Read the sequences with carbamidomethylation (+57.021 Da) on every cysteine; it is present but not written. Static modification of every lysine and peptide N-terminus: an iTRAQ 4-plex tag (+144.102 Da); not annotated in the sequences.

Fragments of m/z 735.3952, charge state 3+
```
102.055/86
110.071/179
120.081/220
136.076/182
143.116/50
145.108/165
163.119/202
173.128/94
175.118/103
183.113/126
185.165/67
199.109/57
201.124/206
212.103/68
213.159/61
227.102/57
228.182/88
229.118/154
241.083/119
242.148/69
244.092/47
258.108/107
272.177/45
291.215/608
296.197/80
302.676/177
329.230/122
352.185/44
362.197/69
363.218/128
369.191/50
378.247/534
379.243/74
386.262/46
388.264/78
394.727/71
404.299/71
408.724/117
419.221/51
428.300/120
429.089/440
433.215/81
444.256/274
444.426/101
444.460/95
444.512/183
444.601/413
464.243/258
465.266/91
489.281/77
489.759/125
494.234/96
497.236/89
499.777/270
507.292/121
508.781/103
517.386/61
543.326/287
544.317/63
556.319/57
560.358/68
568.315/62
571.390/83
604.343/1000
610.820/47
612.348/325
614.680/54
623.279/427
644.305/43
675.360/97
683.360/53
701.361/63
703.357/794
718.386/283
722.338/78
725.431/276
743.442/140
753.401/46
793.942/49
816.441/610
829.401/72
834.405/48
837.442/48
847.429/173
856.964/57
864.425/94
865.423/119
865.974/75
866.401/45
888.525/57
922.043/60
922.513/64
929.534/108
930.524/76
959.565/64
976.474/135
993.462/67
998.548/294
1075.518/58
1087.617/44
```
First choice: AIVDCIISIVEENPESK (very strong, 99%)
PTMs: only the fixed ones
Formula: C90[13C]6H162N22[15N]2O32S
Theoretical neutral mass: 2203.1650 Da
Explained intensity: 39%
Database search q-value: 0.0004
Source protein: Coatomer subunit gamma-2 (COPG2, Q9UBF2)
Precursor neutral mass: 2203.164 Da
Order taken from the database: A1-I2, I7-V10
Fragment ions:
E immonium 102.06
cleaved tag 145.11
y1 291.22
y4(2+) 302.68
b2 329.23
y2 378.25
b3 428.30
y3-H2O 489.28
y3 507.29
b4 543.33
y4 604.34
a5 675.36
y5-NH3 701.36
b5 703.36
y5 718.39
b6 816.44
y6 847.43
y7 976.47
b8-H2O 998.55

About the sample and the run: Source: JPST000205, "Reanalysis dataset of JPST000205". The material is from Homo sapiens. iTRAQ 4-plex labelled peptides from HCT116 clones, SCX fractionation, reversed-phase LC-MS/MS on LTQ Orbitrap Velos with HCD (and CID) fragmentation. Experimental condition: strain: HCT116; material: cells; health: colorectal cancer; itraq mix: metastatic clone (116, 117) vs non-metastatic parent clone (114, 115). Digestion enzyme: trypsin. Recorded on LTQ Orbitrap Velos.